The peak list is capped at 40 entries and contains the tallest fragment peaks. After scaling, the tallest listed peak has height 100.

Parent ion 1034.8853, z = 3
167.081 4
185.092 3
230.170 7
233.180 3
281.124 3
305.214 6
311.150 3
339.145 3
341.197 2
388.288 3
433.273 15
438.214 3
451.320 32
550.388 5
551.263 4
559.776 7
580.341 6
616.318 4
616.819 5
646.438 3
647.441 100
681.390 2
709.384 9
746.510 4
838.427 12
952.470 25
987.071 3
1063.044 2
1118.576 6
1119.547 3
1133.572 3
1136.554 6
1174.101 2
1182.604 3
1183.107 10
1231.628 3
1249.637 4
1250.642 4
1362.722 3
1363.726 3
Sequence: [TMTpro]-QFEENPSIISDLTGTSM[Oxidation]WVPVK[TMTpro] (confidence 98%)
PTMs: a TMTpro tag on the N-terminus, oxidation on M17 and a TMTpro tag on K22 | Chemical formula: C127[13C]14H222N28[15N]4O43S | Calculated monoisotopic mass: 3101.6240 Da | Share of listed intensity explained: 75% | Cleavages seen: 12 of 21 | Species: Rattus norvegicus
Interpreted peaks: y_3 647.441, y_1 451.320, b_5 952.470, b_1 433.273, b_4 838.427, b_3 709.384, whole tag 305.214, b_2 580.341, b_7 1136.554, y_2 550.388, b_8 iso1 1250.642, y_4 746.510, int(PS-H2O) 167.081, b_8 1249.637, b_9 iso1 1363.726, b_9 1362.722, b_8-H2O 1231.628, int(PS) 185.092, a_3 681.390

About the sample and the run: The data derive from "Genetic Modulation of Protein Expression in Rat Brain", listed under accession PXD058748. Origin (species): Rattus norvegicus. Sample details: material: whole brain. For digestion, trypsin was used. Tandem mass spectra were obtained on Orbitrap Fusion by means of HCD fragmentation.